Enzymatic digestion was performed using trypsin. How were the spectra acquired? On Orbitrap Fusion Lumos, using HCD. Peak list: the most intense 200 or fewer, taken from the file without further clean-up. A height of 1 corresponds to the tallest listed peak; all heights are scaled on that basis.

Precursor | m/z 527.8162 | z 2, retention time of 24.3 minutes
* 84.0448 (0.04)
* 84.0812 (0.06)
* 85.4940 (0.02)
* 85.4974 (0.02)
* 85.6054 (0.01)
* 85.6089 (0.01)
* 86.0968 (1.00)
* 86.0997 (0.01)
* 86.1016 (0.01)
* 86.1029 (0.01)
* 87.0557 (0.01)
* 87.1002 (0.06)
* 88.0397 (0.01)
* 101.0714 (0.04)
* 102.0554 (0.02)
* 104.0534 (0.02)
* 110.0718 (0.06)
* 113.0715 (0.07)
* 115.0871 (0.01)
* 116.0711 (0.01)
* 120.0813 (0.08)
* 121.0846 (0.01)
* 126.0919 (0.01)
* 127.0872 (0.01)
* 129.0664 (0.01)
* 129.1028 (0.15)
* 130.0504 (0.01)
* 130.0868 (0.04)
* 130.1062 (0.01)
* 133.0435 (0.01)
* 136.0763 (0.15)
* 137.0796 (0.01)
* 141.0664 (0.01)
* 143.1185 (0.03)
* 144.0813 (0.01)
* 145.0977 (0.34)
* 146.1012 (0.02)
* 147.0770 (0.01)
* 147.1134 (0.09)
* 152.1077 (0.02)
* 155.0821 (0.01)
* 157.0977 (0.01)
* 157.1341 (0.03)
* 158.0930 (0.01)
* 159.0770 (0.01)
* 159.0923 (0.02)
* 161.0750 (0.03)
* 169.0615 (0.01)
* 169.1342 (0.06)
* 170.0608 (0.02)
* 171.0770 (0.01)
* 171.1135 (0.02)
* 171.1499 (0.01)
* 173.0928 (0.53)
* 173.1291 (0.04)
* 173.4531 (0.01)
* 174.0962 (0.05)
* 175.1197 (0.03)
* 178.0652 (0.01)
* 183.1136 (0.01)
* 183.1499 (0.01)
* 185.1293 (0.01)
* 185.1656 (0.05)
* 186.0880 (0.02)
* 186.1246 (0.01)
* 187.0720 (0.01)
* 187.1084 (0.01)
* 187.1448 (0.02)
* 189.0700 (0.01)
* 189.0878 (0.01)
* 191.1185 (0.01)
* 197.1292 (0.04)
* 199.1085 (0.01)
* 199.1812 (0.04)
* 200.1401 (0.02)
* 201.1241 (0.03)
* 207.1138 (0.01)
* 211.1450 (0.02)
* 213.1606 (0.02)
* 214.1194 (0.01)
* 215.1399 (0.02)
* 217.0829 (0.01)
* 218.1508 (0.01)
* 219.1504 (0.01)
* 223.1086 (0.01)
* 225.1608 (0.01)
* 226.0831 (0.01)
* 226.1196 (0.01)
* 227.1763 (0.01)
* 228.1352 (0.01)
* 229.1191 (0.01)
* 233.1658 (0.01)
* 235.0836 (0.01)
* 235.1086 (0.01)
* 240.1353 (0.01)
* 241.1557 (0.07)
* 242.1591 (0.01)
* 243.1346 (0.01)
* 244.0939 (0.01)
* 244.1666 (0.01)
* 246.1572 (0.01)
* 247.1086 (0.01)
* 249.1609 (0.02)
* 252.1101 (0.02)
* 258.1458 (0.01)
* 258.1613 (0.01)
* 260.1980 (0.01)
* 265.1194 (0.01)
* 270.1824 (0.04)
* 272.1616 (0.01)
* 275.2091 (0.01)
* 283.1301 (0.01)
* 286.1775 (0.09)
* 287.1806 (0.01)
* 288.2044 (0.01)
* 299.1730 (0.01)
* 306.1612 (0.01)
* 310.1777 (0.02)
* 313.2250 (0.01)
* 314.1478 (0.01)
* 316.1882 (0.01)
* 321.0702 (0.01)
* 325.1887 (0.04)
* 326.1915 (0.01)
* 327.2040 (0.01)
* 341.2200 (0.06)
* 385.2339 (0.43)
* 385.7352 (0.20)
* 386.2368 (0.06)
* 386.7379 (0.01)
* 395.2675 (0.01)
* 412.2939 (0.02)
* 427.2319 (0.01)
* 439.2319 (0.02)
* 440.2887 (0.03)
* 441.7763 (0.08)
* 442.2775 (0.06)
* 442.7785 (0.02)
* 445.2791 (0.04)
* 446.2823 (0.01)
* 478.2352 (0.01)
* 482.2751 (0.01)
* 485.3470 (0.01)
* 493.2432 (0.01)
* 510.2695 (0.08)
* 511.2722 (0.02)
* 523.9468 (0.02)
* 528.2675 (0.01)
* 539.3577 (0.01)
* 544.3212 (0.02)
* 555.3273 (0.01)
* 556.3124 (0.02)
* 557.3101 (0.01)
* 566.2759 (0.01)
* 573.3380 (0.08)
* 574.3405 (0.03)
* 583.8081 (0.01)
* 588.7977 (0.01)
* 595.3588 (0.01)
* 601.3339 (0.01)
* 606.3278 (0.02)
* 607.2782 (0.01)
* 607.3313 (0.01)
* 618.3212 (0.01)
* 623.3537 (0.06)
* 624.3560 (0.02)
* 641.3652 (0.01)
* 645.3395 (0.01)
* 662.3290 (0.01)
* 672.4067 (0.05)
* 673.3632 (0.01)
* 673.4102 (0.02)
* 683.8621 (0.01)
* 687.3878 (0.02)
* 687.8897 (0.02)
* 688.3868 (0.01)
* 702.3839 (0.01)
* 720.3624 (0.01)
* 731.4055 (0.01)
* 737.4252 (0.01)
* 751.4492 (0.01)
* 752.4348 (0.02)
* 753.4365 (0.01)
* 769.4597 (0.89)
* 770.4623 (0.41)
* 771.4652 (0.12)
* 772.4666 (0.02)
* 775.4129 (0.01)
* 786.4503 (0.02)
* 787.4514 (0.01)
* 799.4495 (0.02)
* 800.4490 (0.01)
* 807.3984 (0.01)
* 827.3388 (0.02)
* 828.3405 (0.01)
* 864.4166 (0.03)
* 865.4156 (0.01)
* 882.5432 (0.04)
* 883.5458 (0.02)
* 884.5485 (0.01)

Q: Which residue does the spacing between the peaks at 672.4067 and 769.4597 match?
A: The match is proline (P): gap 97.0530, residue mass 97.0528.

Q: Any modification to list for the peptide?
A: No.

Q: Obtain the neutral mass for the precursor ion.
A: 1053.618 Da; that is (m/z − 1.00728) times 2.

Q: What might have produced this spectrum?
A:
#1 TAIPVQNALK [99%]

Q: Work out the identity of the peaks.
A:
  86.10 imm L/I
  769.46 y7
  173.09 b2
  385.23 y7++
  770.46 y7 isotope
  145.10 a2
  385.74 y7++ isotope
  129.10 y1-H2O
  771.47 y7 2nd isotope
  286.18 b3
  147.11 y1
  441.78 y8++
  510.27 internal PVQNA
  573.34 y5
  84.08 imm K-NH3
  169.13 internal PV-CO
  386.24 y7++ 2nd isotope
  623.35 internal PVQNAL
  442.28 y8++ isotope
  672.41 y6
  174.10 b2 isotope
  882.54 y8
  84.04 imm Q-NH3
  101.07 imm Q
  130.09 y1-NH3
  197.13 internal PV
  325.19 internal PVQ
  445.28 y4
  574.34 y5 isotope
  157.13 internal AI-CO
  883.55 y8 isotope
  439.23 internal PVQN
  624.36 internal PVQNAL isotope
  146.10 a2 isotope
  752.43 y7-NH3
  673.41 y6 isotope
  511.27 internal PVQNA isotope
  772.47 y7 3rd isotope
  556.31 y5-NH3
  200.14 internal VQ-CO
  186.09 internal NA
  442.78 y8++ 2nd isotope
  211.15 internal IP
  287.18 b3 isotope
  185.13 internal AI
  228.14 internal VQ
  183.15 internal IP-CO
  87.06 imm N
  260.20 y2
  753.44 y7-NH3 isotope
  427.23 internal QNAL
  314.15 internal QNA
  299.17 internal NAL
  313.23 y3-H2O
  155.08 b2-H2O
  130.11 y1-H2O isotope
  158.09 internal NA-CO
  386.74 y7++ 3rd isotope
  884.55 y8 2nd isotope
  326.19 internal PVQ isotope
  446.28 y4 isotope
Likely also present: GMGSLEAMEK/2 at m/z 526.74, with b2 189.07, y4 478.24, y5 607.28, y6 720.36, y7 807.40, y8 864.42